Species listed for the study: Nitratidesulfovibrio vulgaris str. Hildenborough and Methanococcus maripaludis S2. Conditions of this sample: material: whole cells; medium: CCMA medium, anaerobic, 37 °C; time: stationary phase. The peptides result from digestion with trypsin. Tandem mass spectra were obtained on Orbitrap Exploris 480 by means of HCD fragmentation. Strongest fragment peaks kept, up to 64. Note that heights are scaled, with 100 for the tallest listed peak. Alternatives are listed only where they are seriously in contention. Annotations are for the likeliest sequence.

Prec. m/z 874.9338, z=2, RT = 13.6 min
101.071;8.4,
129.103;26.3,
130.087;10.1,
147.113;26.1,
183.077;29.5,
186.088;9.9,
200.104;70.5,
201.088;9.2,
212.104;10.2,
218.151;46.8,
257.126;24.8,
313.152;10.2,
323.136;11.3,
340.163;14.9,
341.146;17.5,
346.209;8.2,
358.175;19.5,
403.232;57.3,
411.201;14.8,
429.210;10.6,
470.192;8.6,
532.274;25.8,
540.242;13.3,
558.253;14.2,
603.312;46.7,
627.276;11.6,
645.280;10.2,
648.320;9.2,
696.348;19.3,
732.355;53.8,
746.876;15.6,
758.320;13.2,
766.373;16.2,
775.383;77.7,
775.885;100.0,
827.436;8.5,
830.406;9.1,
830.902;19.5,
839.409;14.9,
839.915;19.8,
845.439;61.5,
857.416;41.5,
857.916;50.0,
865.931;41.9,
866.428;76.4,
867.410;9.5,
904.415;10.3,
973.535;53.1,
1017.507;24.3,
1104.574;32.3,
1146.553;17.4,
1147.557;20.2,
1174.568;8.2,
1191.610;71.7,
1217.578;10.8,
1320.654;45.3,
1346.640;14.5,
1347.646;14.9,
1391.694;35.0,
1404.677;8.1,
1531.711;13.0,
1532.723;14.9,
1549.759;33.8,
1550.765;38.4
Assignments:
147.113  y1 +K
218.151  y2 +A
346.209  y3 +Q
403.232  y4 +G
532.274  y5 +E
603.312  y6 +A
732.355  y7 +E
845.439  y8 +I
973.535  y9 +K
1104.574  y10 +M
1191.610  y11 +S
1320.654  y12 +E
1391.694  y13 +A
696.348  y13++
746.876  y14++ +T
1549.759  y15 +G
775.383  y15++
839.409  y16++ +Q
200.104  b2 +AQ
257.126  b3 +G
358.175  b4 +T
429.210  b5 +A
558.253  b6 +E
645.280  b7 +S
904.415  b9 +MK
1017.507  b10 +I
1146.553  b11 +E
1217.578  b12 +A
1346.640  b13 +E
1531.711  b15 +GQ
129.103  y1-H2O
130.087  y1-NH3
827.436  y8-H2O
1174.568  y11-NH3
1532.723  y15-NH3
766.373  y15-H2O++
830.406  y16-H2O++
830.902  y16-NH3++
183.077  b2-NH3
340.163  b4-H2O
341.146  b4-NH3
411.201  b5-H2O
540.242  b6-H2O
627.276  b7-H2O
758.320  b8-H2O
865.931  prec-H2O++
866.428  prec-NH3++
186.088  internal QG
201.088  internal AE
101.071  immonium Q
775.885  y15++ isotope
839.915  y16++ isotope
1147.557  b11 isotope
1347.646  b13 isotope
1550.765  y15 isotope
Likeliest peptide: AQGTAESMKIEAEGQAK, probability 99%
Modified residues: none; Precursor mass error: +6.8 ppm; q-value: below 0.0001; From protein: Band 7 protein:Stomatin (MMP1036, Q6LYF5); Location: 200-216; Protein's organism: Methanococcus maripaludis; Order not fixed by the main ion series: none